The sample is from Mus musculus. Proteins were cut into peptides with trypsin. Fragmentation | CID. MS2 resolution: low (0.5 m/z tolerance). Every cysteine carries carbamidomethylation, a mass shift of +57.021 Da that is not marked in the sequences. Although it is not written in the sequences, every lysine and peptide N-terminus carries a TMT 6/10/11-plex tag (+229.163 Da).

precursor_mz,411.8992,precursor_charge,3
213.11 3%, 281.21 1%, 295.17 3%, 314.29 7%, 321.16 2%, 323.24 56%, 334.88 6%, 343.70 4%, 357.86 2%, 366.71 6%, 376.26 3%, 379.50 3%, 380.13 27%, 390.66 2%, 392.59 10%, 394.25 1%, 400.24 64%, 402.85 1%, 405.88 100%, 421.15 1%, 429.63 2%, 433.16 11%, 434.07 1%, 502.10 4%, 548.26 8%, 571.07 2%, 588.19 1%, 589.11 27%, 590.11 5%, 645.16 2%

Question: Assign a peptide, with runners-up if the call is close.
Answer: SANSPDGK
Probability correct: 0.98

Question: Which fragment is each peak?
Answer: 405.88 = parent-H2O 3+ | 323.24 = y4 2+ | 589.11 = b4 | 433.16 = y2 | 392.59 = b6-H2O 2+ or b6-NH3 2+ | 548.26 = y3 | 366.71 = y5 2+ | 590.11 = b4 iso1 | 502.10 = b3 | 343.70 = b5 2+ | 376.26 = y1 | 295.17 = b4 2+ | 434.07 = y2 iso1

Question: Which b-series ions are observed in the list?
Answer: b3, b4 and b5.

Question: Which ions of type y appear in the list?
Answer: y1, y2, y3, y4 and y5.